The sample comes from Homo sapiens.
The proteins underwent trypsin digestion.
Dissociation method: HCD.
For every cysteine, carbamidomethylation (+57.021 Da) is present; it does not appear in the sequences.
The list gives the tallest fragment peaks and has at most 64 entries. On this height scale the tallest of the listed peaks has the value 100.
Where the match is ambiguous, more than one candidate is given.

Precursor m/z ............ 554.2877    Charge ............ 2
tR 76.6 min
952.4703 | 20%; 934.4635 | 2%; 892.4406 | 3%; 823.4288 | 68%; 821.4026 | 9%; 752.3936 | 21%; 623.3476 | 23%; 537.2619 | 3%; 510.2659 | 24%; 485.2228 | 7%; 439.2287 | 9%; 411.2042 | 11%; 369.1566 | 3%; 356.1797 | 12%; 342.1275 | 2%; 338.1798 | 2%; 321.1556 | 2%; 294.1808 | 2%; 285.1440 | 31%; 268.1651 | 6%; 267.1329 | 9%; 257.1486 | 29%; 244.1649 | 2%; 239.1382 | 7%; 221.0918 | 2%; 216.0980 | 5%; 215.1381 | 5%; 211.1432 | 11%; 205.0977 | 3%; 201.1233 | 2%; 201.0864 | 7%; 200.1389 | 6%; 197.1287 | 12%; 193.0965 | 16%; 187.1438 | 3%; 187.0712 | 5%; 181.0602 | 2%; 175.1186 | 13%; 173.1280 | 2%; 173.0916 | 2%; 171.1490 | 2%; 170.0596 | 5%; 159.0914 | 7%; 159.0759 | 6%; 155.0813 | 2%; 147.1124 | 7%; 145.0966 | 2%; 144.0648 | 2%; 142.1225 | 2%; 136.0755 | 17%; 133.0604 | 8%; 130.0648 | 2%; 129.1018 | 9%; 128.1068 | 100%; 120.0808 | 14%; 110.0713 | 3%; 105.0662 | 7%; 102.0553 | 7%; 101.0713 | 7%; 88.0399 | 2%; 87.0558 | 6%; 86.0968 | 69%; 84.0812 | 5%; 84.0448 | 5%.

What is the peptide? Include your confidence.
(+42.01)-LEAEIATYR
Probability correct: 99%

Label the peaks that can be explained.
84.04  imm. E-H2O
86.10  imm. L/I
102.06  imm. E
128.11  a1
136.08  imm. Y
145.10  internal AT-CO
155.08  internal AT-H2O
173.09  internal AT
175.12  y1
201.09  internal EA
257.15  a2
267.13  b2-H2O
285.14  b2
321.16  y2-NH3
338.18  y2
356.18  b3
439.23  y3
485.22  b4
510.27  y4
623.35  y5
752.39  y6
823.43  y7
934.46  y8-H2O
952.47  y8